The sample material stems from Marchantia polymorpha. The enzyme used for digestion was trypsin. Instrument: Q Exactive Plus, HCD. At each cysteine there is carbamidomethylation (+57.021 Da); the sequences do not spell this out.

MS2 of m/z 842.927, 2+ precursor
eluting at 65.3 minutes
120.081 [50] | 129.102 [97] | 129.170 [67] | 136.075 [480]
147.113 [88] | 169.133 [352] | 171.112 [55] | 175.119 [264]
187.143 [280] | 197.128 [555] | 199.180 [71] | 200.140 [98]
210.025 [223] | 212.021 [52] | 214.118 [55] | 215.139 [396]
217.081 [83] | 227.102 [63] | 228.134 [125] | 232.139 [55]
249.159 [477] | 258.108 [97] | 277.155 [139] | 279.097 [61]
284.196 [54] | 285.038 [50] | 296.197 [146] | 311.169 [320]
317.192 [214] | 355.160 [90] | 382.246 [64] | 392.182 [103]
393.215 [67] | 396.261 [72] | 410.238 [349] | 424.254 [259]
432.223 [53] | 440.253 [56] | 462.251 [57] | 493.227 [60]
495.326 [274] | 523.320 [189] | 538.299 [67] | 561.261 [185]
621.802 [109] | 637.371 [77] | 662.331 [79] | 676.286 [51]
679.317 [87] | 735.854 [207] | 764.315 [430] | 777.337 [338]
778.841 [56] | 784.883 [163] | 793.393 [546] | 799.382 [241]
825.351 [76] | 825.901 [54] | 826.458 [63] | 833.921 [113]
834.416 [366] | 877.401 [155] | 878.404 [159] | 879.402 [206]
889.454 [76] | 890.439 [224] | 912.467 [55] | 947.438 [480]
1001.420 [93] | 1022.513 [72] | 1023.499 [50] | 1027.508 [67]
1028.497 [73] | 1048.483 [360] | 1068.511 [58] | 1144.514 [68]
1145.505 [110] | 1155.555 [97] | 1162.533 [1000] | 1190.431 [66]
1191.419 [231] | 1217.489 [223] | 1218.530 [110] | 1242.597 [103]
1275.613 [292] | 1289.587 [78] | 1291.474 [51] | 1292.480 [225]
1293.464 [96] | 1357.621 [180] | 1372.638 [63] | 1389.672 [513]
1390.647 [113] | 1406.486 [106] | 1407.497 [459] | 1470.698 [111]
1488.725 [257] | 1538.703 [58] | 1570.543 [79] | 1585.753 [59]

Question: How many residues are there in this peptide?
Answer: 16 residues.

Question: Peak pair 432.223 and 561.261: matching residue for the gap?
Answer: The difference is 129.038, which corresponds to glutamate (E), residue mass 129.043.

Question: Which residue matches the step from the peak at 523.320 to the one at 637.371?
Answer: Gap 114.051: asparagine (N), residue mass 114.043.

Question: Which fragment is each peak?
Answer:
y1	175.119
y3	317.192
y4	432.223
y5	561.261
y6	676.286
y7	777.337
y9	947.438
y10	1048.483
y11	1162.533
y12	1275.613
y13	1389.672
y14	1488.725
y15	1585.753
y15^2	793.393
b2	197.128
b3	296.197
b4	410.238
b5	523.320
b6	637.371
y11-H2O	1144.514
y11-NH3	1145.505
y13-NH3	1372.638
y14-H2O	1470.698
y14-H2O^2	735.854
y15-NH3^2	784.883
b4-NH3	393.215
a2	169.133
a4	382.246
a5	495.326
precursor-H2O^2	833.921
precursor-NH3^2	834.416
int. GI	171.112
int. IT-CO	187.143
int. NI-CO	200.140
int. VN	214.118
int. IT	215.139
int. TD	217.081
int. NI	228.134
int. DAA	258.108
int. PVN	311.169
int. PVNI	424.254
int. PVNIN	538.299

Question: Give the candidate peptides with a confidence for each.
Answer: VPVNINTGITDEDAAR
Confidence: high, 99%

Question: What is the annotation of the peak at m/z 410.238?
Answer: For m/z 410.238, the assignment is b4: the first 4 residues (VPVN), charge 1+.